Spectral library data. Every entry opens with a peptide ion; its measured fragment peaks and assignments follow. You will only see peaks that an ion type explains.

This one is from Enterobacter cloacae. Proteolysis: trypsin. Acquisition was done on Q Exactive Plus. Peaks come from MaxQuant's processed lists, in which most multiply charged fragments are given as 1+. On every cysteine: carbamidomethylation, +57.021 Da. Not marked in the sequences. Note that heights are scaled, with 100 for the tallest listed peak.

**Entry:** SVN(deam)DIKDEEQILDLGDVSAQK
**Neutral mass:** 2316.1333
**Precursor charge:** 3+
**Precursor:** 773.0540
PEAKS
[159.113 93] [a2+] [187.108 32] [b2+] [199.181 7] [int. IL-CO]
[201.124 7] [int. DI-CO] [227.176 5] [int. IL] [229.118 8] [int. DI]
[257.161 5] [y2-H2O+] [258.145 9] [y2-NH3+] [275.172 9] [y2+]
[286.139 6] [int. DLG] [342.204 10] [int. ILD] [344.147 3] [int. N(deam)DI]
[346.210 12] [y3+] [399.152 3] [b4-H2O+] [401.168 3] [int. DLGD]
[417.163 4] [b4+] [433.242 29] [y4+] [472.244 4] [int. N(deam)DIK]
[500.238 6] [int. EEQI] [512.239 4] [b5-H2O+] [530.250 4] [b5+]
[532.311 26] [y5+] [647.338 16] [y6+] [704.359 98] [y7+]
[817.445 51] [y8+] [894.456 3] [y16++] [902.409 4] [b8+]
[932.471 100] [y9+] [1031.452 17] [b9+] [1045.557 66] [y10+]
[1057.512 8] [y19-NH3++] [1141.502 5] [b10-H2O+] [1158.641 9] [y11+]
[1159.509 87] [b10+] [1272.600 31] [b11+] [1900.990 6] [y17+]
[2131.042 22] [y19+]
Estimated probability: 98%